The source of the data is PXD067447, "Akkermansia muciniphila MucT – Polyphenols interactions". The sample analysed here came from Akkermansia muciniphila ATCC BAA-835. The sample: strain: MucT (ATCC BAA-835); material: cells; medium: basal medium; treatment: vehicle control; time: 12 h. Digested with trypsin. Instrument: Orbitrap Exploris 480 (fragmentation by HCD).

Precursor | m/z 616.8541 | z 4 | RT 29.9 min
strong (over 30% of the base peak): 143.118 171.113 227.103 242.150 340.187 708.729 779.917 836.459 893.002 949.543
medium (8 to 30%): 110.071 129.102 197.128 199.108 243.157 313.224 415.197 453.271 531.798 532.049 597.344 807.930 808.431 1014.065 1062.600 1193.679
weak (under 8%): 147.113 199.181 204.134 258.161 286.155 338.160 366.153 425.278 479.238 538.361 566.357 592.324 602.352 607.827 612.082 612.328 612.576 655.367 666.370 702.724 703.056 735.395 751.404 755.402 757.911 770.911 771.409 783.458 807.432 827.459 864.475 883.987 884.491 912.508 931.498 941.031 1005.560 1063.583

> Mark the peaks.
242.150 -> b(3) | 143.118 -> a(2) | 779.917 -> y(14)++ | 227.103 -> int PE | 171.113 -> b(2) | 836.459 -> y(15)++ | 893.002 -> y(16)++ | 340.187 -> int PEI | 949.543 -> y(17)++ | 1193.679 -> y(10) | 199.108 -> int PE-CO | 453.271 -> int PEIL | 1014.065 -> y(18)++ | 597.344 -> y(10)++ | 197.128 -> int VP | 110.071 -> Imm-H | 1062.600 -> b(20)++ | 129.102 -> y(1)-H2O | 566.357 -> int PEILL | 751.404 -> y(13)++ | 884.491 -> y(16)-NH3++ | 771.409 -> y(14)-NH3++ | 912.508 -> y(7) | 770.911 -> y(14)-H2O++ | 941.031 -> y(17)-NH3++ | 655.367 -> y(5) | 783.458 -> y(6) | 827.459 -> y(15)-H2O++ | 366.153 -> int GGNH | 883.987 -> y(16)-H2O++ | 147.113 -> y(1) | 204.134 -> y(2)

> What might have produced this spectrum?
#1 GLAVPEILLGGNHPAIEKWKHGK	almost certain